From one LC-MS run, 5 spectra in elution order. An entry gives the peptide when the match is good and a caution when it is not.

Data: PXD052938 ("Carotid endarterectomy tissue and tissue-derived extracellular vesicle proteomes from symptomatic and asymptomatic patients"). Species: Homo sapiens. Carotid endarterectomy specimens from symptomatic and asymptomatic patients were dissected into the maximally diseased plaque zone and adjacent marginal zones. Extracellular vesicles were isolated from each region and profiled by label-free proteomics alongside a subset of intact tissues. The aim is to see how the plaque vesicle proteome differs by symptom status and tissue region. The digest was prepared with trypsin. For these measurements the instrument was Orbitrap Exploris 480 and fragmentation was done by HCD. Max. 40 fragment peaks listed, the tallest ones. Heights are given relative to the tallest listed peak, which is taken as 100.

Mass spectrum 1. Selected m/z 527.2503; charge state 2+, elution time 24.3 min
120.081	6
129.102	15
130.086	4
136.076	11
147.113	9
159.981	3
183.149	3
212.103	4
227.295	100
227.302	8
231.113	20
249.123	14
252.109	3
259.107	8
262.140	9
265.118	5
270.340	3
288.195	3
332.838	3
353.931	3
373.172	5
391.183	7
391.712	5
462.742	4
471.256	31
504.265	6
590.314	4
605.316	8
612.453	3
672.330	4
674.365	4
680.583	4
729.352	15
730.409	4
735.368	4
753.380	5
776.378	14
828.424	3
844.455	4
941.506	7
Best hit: unassigned

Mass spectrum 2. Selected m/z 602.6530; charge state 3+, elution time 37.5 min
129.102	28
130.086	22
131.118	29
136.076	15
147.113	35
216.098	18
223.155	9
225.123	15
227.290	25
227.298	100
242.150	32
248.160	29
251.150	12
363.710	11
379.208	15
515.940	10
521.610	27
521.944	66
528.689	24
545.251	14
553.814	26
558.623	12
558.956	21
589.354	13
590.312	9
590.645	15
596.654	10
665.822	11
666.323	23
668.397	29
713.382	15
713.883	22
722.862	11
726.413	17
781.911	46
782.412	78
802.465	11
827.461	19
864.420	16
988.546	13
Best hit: none found
Some peaks fit a peptide that may have been co-isolated: LQHLENELTHDIITK, 3+, precursor 601.99. Ions: y1 147.113, b2 242.150, y2 248.160, b3 379.208, y5 589.354, y6 726.413, y7 827.461, b7 864.420

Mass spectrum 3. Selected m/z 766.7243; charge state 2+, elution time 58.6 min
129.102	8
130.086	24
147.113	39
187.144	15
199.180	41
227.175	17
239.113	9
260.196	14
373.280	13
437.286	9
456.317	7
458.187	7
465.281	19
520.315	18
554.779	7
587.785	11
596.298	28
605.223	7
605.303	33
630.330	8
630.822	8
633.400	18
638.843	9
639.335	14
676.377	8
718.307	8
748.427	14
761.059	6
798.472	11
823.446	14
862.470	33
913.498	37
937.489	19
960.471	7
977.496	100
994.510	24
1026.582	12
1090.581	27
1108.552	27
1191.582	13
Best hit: no peptide assigned

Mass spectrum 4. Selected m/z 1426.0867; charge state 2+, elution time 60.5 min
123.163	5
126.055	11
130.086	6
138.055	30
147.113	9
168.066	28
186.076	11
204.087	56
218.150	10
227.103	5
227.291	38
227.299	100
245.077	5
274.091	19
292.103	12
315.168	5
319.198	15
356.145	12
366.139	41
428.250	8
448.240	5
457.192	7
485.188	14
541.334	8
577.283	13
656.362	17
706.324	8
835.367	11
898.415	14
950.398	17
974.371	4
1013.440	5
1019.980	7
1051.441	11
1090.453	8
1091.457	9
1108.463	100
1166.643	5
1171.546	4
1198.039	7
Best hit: no peptide assigned

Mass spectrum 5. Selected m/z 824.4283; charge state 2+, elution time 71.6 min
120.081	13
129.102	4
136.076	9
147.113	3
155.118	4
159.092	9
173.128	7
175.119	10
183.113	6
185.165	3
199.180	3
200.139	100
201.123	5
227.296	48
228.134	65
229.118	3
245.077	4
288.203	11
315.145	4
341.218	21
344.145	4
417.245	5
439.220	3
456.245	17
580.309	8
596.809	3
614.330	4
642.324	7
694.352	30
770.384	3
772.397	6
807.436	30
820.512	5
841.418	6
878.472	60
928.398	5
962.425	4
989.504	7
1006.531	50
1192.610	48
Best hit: unassigned